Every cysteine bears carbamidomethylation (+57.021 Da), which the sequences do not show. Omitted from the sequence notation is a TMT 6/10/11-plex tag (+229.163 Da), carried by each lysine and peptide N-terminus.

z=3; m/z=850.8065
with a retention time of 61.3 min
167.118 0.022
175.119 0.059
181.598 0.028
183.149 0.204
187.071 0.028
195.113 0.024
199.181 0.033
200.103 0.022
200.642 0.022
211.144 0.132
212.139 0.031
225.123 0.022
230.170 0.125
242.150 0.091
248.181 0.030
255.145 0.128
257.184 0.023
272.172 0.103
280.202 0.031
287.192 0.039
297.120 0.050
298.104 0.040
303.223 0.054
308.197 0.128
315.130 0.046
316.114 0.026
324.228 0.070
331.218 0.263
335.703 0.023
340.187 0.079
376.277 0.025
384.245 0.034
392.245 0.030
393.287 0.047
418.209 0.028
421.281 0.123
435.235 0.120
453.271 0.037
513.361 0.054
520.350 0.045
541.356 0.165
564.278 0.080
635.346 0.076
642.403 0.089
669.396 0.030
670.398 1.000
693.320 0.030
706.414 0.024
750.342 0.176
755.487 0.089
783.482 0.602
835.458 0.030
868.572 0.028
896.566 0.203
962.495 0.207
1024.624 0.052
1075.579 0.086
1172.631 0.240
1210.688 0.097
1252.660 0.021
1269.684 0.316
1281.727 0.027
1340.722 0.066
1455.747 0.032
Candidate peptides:
1) TPIEILQADAPPIIVGEEYPR - firm, 99%
Chemical formula: C114[13C]4H189N26[15N]O35
Cleavages seen: 18 of 20
Measured neutral mass: 2549.398 Da
Order not shown by the fragments: P2-I3, I14-V15
Matched peaks:
  167.118 PP-CO internal
  175.119 y_1
  183.149 PI-CO internal
  187.071 AD internal
  195.113 PP internal
  200.103 QA internal
  211.144 PI internal
  230.170 tag ion
  242.150 LQ internal
  255.145 y_2-NH3
  272.172 y_2
  298.104 GEE-H2O internal
  303.223 a_1
  308.197 PPI internal
  315.130 QAD internal
  316.114 GEE internal
  324.228 PII internal
  331.218 b_1
  340.187 PIE internal
  418.209 y_3-NH3
  421.281 PPII internal
  435.235 y_3
  453.271 PIEI internal
  513.361 a_3
  520.350 PPIIV internal
  541.356 b_3
  564.278 y_4
  635.346 y_11++
  642.403 a_4
  670.398 b_4
  693.320 y_5
  750.342 y_6
  755.487 a_5
  783.482 b_5
  868.572 a_6
  896.566 b_6
  962.495 y_8
  1024.624 b_7
  1075.579 y_9
  1172.631 y_10
  1210.688 b_9
  1252.660 y_11-NH3
  1269.684 y_11
  1281.727 b_10
  1340.722 y_12
  1455.747 y_13

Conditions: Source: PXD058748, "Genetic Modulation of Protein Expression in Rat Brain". Sample organism: Rattus norvegicus. Digestion: trypsin. Fragmentation by HCD; spectra measured on Orbitrap Fusion.